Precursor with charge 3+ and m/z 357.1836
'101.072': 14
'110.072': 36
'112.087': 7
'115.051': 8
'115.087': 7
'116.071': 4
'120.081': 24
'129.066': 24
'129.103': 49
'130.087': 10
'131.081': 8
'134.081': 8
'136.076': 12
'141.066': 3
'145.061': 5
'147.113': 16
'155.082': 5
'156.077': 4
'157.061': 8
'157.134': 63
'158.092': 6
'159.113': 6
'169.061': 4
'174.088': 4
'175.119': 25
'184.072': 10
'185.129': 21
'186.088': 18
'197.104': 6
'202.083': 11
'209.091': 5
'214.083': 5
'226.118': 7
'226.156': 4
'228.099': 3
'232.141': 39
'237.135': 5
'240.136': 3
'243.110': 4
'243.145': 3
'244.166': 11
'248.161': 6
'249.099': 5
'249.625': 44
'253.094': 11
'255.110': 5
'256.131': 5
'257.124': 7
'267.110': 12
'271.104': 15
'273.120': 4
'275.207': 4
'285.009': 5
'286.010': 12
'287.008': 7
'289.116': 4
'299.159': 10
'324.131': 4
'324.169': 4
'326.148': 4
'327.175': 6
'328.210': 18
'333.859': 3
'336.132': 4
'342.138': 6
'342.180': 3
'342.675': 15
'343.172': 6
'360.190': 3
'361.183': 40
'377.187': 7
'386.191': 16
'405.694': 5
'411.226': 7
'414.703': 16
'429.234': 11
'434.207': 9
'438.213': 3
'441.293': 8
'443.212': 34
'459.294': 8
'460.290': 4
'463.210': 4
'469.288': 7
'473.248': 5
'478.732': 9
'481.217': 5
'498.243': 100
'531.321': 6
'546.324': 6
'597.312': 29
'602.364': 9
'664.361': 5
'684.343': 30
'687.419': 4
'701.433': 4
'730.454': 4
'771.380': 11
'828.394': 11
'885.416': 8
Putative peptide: LAGGSSVHEGR
Certainty: 99%
Mods: none
Chemical formula: C43H72N16O16
Monoisotopic mass: 1068.5312 Da
Bond coverage: 10 of 10
Labelled peaks:
int AG-28 101.07
H immonium 110.07
R-17 immonium 112.09
int GG 115.05
int AG 129.07
int GS 145.06
a(2) 157.13
y(1)-17 158.09
y(1) 175.12
int GGS-18 184.07
b(2) 185.13
int AGG 186.09
int GGS 202.08
y(2) 232.14
int VH 237.14
int HE-18 249.10
y(4)(2+) 249.63
int HE 267.11
int AGGS 273.12
int GGSS 289.12
y(5)(2+) 299.16
int HEG 324.13
int SVH 324.17
y(6)(2+) 342.68
y(3)-18 343.17
y(3) 361.18
y(7)-18(2+) 377.19
y(7)(2+) 386.19
y(8)-18(2+) 405.69
y(8)(2+) 414.70
y(9)-18(2+) 434.21
y(9)(2+) 443.21
y(10)(2+) 478.73
y(4)-17 481.22
y(4) 498.24
y(5) 597.31
y(6) 684.34
y(7) 771.38
y(8) 828.39
y(9) 885.42

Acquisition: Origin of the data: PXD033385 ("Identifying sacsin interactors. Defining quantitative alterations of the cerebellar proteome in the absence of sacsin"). The study covers Homo sapiens and Mus musculus. Experimental condition: strain: SH-SY5Y; material: SH-SY5Y cells differentiated into neurons; genotype: wild type; treatment: anti-sacsin immunoprecipitation; extract: sacsin immunoprecipitation eluate; method: Q Exactive HF. enzyme=trypsin. Fragmentation: HCD.